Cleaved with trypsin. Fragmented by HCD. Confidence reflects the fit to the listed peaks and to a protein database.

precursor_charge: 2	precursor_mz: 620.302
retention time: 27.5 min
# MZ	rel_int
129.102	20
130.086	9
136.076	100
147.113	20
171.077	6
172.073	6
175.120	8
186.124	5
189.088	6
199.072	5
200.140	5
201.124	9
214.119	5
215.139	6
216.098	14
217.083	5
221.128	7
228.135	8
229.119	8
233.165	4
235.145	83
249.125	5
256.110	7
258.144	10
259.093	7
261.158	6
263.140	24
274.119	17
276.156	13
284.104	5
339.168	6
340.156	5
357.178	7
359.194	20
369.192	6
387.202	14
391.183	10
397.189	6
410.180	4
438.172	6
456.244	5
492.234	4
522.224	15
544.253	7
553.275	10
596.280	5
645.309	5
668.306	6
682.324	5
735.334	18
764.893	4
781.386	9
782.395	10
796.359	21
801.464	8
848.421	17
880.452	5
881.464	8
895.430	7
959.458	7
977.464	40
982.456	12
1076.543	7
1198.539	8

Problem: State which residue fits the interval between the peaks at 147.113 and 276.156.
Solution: The step is 129.043; glutamate (E) has residue mass 129.043 and matches it.

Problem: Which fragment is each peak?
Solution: 147.113 = y1; 276.156 = y2; 391.183 = y3; 522.224 = y4; 735.334 = y6; 848.421 = y7; 977.464 = y8; 263.140 = b2; 129.102 = y1-18; 130.086 = y1-17; 258.144 = y2-18; 959.458 = y8-18; 235.145 = a2; 186.124 = internal NV-28; 200.140 = internal LN-28; 201.124 = internal VE-28; 214.119 = internal NV; 228.135 = internal LN; 229.119 = internal VE; 339.168 = internal ELN-18; 357.178 = internal ELN; 456.244 = internal VELN; 136.076 = imm(Y)

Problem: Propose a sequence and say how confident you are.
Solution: YVELNVMDEK, 0.99

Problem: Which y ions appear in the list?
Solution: y1, y2, y3, y4, y6, y7 and y8.

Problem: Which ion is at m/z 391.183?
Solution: The peak at m/z 391.183 is assigned to y3, which represents the last 3 residues (DEK), charge 1+.